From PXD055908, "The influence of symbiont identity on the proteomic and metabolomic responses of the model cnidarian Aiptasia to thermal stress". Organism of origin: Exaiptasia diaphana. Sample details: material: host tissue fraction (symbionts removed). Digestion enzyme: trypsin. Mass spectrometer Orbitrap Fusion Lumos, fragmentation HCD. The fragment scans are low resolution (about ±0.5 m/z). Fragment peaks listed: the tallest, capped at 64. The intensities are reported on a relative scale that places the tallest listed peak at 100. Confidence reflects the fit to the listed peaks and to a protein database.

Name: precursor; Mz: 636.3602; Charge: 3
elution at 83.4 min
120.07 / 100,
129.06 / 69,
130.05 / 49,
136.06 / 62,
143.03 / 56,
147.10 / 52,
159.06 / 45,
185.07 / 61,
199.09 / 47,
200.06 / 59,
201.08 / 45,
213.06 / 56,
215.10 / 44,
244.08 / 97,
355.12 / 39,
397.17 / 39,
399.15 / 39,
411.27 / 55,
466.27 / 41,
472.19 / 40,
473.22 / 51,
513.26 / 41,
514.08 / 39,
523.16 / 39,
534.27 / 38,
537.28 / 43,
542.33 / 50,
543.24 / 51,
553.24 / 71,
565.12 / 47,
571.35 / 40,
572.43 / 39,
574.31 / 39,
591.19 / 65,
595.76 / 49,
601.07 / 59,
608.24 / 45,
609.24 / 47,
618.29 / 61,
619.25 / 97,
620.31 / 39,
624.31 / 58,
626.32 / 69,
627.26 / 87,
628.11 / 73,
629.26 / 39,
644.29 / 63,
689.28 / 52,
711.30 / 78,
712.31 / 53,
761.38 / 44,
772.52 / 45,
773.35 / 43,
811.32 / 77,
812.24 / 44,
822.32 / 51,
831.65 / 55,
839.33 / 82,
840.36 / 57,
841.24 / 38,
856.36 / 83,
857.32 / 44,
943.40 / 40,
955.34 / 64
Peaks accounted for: 120.07 Imm-F | 143.03 a1 | 147.10 y1 | 200.06 a2 | 244.08 y2 | 472.19 b4 | 543.24 b5 | 553.24 y5 | 624.31 y6 | 644.29 b6 | 711.30 y7 | 839.33 y8 | 856.36 b8 | 857.32 b8+i | 955.34 b9
Candidate: [Carbamidomethyl]-IGPFATPDVIQSAPVLPK 0.70
Precursor neutral mass: 1906.059 Da